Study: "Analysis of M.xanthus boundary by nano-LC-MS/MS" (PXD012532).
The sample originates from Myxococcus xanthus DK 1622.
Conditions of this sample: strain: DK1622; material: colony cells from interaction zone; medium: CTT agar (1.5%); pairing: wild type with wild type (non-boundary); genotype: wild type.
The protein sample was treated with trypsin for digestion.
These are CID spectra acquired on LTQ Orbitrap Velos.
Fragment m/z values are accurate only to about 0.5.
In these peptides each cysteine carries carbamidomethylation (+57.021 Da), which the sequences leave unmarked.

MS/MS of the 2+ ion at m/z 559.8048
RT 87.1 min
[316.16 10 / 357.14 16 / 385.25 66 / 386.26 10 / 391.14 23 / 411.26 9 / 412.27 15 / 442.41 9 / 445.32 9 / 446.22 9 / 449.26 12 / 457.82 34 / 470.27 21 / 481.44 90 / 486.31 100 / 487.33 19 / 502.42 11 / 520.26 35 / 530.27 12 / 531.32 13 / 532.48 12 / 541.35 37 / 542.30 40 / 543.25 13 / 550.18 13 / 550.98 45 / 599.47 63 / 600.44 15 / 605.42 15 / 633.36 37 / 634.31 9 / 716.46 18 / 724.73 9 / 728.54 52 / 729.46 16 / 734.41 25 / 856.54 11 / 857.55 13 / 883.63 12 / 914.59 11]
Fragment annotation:
486.31  y4
385.25  y3
599.47  y5
728.54  y6
550.98  prec-H2O++
633.36  b5
520.26  b4
457.82  y7++
734.41  b6
391.14  b3
487.33  y4 isotope
716.46  b6-H2O
729.46  y6 isotope
600.44  y5 isotope
914.59  y7
386.26  y3 isotope
634.31  b5 isotope
Hits:
* FGWELTPLR: 99%
Formula: C54H79N13O13; Explained intensity: 58%; Backbone bonds with an ion: 5 of 8; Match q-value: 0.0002; From protein: Proton/peptide symporter family protein (MXAN_2608, Q1D946); Taxon: Myxococcus xanthus